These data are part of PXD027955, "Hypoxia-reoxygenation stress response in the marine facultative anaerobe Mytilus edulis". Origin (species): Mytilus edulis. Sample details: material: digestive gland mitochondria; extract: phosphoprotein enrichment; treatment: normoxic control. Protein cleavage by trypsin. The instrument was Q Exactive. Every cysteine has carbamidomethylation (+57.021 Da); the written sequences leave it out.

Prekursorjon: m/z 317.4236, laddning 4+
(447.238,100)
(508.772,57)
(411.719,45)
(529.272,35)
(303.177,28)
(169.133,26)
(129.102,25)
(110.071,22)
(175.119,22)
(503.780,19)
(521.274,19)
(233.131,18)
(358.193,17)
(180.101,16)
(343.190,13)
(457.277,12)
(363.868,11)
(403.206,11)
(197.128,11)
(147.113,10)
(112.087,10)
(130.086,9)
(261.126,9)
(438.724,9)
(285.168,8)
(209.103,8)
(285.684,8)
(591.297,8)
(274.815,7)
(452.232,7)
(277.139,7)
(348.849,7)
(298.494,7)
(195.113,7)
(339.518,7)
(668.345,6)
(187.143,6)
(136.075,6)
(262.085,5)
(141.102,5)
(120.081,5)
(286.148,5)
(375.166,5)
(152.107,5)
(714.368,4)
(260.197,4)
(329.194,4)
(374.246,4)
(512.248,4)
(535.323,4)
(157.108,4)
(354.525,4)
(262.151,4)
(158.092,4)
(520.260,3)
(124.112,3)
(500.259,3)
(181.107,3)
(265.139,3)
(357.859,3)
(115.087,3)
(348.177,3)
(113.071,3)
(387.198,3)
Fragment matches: {"110.07": "Imm-H", "112.09": "Imm-R-NH3", "157.11": "y1-H2O", "158.09": "y1-NH3", "175.12": "y1", "181.11": "internal-AH-CO", "197.13": "b2-CH4SO", "209.10": "internal-AH", "233.13": "a2", "261.13": "b2", "265.14": "y4^2", "274.82": "y6^3", "285.17": "y2-H2O", "286.15": "y2-NH3", "298.49": "y7^3", "303.18": "y2", "343.19": "y5^2", "403.21": "y6-NH3^2", "411.72": "y6^2", "438.72": "y7-NH3^2", "447.24": "y7^2", "503.78": "y8^2", "512.25": "y4-NH3", "520.26": "internal-HRPE", "529.27": "y4", "668.35": "y5-NH3"}
Candidates:
1) IM[Oxidation]IAHRPEQR [99%]
Modified residues: oxidation on M2
Elemental formula: C53H91N19O15S
Share of listed intensity explained: 55%
Bonds covered: 7 of 9
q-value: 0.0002
From protein: phosphoenolpyruvate carboxykinase (GTP) (MEDL_62354, A0A8S3UX75)
Organism: Mytilus edulis
Measured neutral mass: 1265.665 Da